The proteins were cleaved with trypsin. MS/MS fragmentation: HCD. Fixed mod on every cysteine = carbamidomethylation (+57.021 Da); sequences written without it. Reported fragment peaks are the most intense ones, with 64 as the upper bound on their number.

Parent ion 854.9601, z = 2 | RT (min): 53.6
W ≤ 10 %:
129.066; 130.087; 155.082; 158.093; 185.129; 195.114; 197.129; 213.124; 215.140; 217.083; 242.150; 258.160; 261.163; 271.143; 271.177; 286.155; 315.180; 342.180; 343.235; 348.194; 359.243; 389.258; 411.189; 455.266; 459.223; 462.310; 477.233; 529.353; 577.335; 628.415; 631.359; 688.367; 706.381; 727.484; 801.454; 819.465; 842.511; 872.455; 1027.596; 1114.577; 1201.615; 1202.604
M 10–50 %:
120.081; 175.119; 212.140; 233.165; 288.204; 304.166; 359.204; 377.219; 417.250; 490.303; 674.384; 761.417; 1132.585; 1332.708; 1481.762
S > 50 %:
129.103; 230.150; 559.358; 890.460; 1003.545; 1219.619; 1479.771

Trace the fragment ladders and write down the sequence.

The precursor at m/z 854.9601 with charge 2+ has a neutral mass of 1707.906 Da.

The y series goes from the C-terminus, and its starting value is water plus a proton (19.018):
y1 175.119: +156.101 = R
y2 288.204: +113.085 = L/I
y3 359.243: +71.039 = A
y5 559.358: +200.115 = a gap that could be L/I + S, or T + V
y6 674.384: +115.026 = D
y7 761.417: +87.033 = S
y8 890.460: +129.043 = E
y9 1003.545: +113.085 = L/I
y10 1132.585: +129.040 = E
y11 1219.619: +87.034 = S
y12 1332.708: +113.089 = L/I
y13 1479.771: +147.063 = F
MH+ minus the last y ion: 229.14 = a gap that could be K + T

b series, N-terminal residue first, counted from a proton (1.007):
b2 230.150: +229.143 = a gap that could be K + T
b3 377.219: +147.069 = F
b4 490.303: +113.084 = L/I
b5 577.335: +87.032 = S
b6 706.381: +129.046 = E
b7 819.465: +113.084 = L/I

What the steps support is [229.143 Da]FLSELESD[200.115 Da]ALR; they leave the rest open. L = Leu or Ile.

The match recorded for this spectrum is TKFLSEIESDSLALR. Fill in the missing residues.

Gap 229.143 -> TK (229.143)
Gap 200.115 -> SL (200.116)
The whole peptide comes to 1707.904 Da, against 1707.906 measured.

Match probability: 0.99
Assigned peaks:
ion	m/z
y1	175.12
y2	288.20
y3	359.24
y5	559.36
y6	674.38
y7	761.42
y8	890.46
y9	1003.55
y10	1132.59
y11	1219.62
y12	1332.71
y13	1479.77
b2	230.15
b3	377.22
b4	490.30
b5	577.34
b6	706.38
b7	819.47
y1-17	158.09
y2-17	271.18
y8-18	872.46
y10-18	1114.58
y11-18	1201.62
y11-17	1202.60
b2-18	212.14
b2-17	213.12
b3-18	359.20
b6-18	688.37
b7-18	801.45
a4	462.31
internal-LA	185.13
internal-SE	217.08
internal-FLS	348.19
internal-KFL	389.26
internal-FLSE	477.23
imm. F	120.08